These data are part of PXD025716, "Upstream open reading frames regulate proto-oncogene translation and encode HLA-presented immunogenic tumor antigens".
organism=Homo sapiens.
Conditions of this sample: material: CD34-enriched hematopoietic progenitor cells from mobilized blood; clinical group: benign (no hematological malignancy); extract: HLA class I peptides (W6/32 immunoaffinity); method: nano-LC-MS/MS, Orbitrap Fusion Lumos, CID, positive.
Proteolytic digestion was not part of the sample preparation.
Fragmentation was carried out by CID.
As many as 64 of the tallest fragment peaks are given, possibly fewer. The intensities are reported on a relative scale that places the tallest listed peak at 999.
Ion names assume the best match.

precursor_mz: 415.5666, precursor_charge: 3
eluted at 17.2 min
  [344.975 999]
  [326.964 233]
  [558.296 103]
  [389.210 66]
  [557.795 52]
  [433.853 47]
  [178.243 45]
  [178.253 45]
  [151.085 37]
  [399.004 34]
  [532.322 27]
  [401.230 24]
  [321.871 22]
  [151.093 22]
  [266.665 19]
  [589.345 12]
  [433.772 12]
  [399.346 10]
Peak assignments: [(532.322, "y4"), (266.665, "y4²⁺"), (589.345, "y5 +G")]
Putative peptide: RQKENGPFLR
Match probability: 0.60